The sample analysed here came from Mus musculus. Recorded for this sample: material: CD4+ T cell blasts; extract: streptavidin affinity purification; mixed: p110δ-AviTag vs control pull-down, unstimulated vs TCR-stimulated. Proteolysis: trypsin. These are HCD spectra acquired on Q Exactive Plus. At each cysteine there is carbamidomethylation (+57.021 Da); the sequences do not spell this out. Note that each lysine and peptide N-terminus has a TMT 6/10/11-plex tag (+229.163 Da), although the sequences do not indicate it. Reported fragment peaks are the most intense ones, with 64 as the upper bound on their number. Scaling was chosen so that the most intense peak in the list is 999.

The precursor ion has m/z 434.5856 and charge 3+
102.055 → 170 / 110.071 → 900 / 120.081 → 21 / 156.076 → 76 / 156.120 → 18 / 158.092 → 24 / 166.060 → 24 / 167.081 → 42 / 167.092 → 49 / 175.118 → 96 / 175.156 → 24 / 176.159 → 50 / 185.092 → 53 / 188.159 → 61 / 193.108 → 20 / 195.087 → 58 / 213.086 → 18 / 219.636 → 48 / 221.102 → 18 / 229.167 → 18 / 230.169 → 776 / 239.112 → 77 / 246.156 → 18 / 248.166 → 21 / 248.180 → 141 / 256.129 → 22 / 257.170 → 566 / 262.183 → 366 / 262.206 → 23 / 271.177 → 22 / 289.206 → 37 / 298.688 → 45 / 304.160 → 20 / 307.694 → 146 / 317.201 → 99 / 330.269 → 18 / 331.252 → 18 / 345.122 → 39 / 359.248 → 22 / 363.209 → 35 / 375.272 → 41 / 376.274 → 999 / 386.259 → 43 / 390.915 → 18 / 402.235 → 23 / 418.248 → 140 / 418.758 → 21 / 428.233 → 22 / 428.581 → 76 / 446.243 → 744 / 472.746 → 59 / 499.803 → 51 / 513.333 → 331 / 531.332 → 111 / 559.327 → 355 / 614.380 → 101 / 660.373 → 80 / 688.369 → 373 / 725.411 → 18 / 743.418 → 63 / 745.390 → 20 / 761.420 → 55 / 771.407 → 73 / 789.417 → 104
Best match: SEIETHK [99%]
Modified residues: only the fixed ones
Molecular formula: C51[13C]8H98N12[15N]2O18
Precursor error: -3.3 ppm
Cleavages seen: 6 of 6
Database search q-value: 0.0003
Source protein: Interferon-induced very large GTPase 1 (Gvin1, Q80SU7)
Protein positions: 1311-1317
Organism: Mus musculus
Residues the ladder does not order: none
Labelled peaks: y1 = 376.274 | imm. H = 110.071 | cleaved tag = 230.169 | b2 = 446.243 | y2++ = 257.170 | b4 = 688.369 | b3 = 559.327 | y2 = 513.333 | imm. E = 102.055 | y3++ = 307.694 | a2 = 418.248 | a3 = 531.332 | b5 = 789.417 | y3 = 614.380 | b1 = 317.201 | a4 = 660.373 | int TH = 239.112 | parent-H2O+++ = 428.581 | b5-H2O = 771.407 | y4 = 743.418 | a5 = 761.420 | y3-H2O++ = 298.688 | a1 = 289.206 | y4-H2O++ = 363.209 | y1-NH3 = 359.248 | b2-H2O = 428.233 | y4-H2O = 725.411 | int TH-H2O = 221.102